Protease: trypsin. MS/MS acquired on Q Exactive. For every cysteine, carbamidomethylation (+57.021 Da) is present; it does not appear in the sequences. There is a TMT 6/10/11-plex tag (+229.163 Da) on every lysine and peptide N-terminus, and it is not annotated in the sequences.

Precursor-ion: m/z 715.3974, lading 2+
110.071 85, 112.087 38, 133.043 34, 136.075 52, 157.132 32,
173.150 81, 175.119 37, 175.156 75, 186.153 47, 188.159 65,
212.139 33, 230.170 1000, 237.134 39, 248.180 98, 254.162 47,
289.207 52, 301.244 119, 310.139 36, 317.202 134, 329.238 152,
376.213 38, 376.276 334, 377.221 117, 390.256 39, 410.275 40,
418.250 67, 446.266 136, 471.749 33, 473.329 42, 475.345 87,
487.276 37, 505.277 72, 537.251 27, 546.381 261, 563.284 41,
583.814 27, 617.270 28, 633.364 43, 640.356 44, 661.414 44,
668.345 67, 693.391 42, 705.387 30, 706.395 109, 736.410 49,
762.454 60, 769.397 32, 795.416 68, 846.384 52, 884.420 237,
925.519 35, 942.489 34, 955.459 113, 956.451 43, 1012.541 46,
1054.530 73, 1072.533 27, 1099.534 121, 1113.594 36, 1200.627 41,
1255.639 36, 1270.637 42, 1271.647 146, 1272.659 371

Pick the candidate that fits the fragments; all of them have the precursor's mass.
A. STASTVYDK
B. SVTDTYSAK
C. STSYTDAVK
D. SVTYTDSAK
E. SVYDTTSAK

Choice C (STSYTDAVK).

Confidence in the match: confident, 99%
Peak assignments: 376.28 -> y1 +K, 475.35 -> y2 +V, 546.38 -> y3 +A, 661.41 -> y4 +D, 762.45 -> y5 +T, 925.52 -> y6 +Y, 1012.54 -> y7 +S, 1113.59 -> y8 +T, 317.20 -> b1 +S, 418.25 -> b2 +T, 505.28 -> b3 +S, 668.35 -> b4 +Y, 769.40 -> b5 +T, 884.42 -> b6 +D, 955.46 -> b7 +A, 1054.53 -> b8 +V, 487.28 -> b3-H2O, 289.21 -> a1, 390.26 -> a2, 706.40 -> p-H2O++, 136.08 -> Y immonium, 230.17 -> intact tag